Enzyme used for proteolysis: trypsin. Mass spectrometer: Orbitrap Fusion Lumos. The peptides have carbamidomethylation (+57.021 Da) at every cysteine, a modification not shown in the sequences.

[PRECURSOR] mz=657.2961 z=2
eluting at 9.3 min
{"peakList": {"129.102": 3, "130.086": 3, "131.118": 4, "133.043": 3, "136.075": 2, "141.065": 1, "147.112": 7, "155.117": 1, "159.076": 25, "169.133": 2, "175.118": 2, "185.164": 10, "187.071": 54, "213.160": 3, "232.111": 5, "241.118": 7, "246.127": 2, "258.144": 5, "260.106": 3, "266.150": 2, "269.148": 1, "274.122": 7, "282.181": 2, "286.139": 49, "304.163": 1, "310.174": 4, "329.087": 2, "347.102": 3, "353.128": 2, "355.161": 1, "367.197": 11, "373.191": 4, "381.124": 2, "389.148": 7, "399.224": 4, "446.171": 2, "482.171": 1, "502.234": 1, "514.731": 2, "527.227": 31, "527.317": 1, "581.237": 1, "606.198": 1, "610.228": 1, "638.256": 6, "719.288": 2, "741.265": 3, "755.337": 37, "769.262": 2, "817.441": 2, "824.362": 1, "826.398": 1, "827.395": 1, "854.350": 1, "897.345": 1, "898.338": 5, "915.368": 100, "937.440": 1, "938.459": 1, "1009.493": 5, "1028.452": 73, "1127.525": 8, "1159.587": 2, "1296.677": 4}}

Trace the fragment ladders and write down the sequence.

The 2+ precursor ion, m/z 657.2961, has neutral mass 1312.578 Da.

Reading from the C-terminal end, the y series starts at water plus a proton (19.018):
y1 147.112: +128.094 = K
y2 310.174: +163.062 = Y
y3 367.197: +57.023 = G
y4 527.227: +160.030 = C(+57.02)
y6 755.337: +228.110 = a gap that could be D + L/I, or E + V, or M + P
y7 915.368: +160.031 = C(+57.02)
y8 1028.452: +113.084 = L/I
y9 1127.525: +99.073 = V
Delta mass, final y ion to intact peptide (MH+): 186.06 = a gap that could be W, or A + D, or E + G

b series | from N-terminus | start H+ (1.007):
b 187.071: +186.064 = a gap that could be W, or A + D, or E + G
b 286.139: +99.068 = V
b 399.224: +113.085 = L/I

These singly charged ions give only part of the sequence: [186.064 Da]VLC[228.110 Da]CGYK. Read L as L or I.

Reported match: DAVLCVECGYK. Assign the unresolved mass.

The gap of 186.064 is DA, calculated 186.064.
The gap of 228.110 is VE, calculated 228.111.
The whole peptide comes to 1312.579 Da, against 1312.578 measured.

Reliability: near certain, 99%
Annotated peaks: 915.37 y7; 1028.45 y8; 187.07 b2; 286.14 b3; 755.34 y6; 527.23 y4; 159.08 a2; 367.20 y3; 185.16 internal-VL-CO; 1127.53 y9; 389.15 internal-CVE; 274.12 internal-LC; 147.11 y1; 638.26 y5-H2O; 258.14 a3; 232.11 internal-CV-CO; 898.34 y7-NH3; 310.17 y2; 399.22 b4; 373.19 internal-VLC; 347.10 internal-ECG; 130.09 y1-NH3; 133.04 imm(C(cam)); 129.10 y1-H2O; 213.16 internal-VL; 260.11 internal-CV; 136.08 imm(Y); 514.73 y8^2+; 381.12 internal-CGY; 246.13 internal-LC-CO; 446.17 internal-VECG; 502.23 internal-LCVE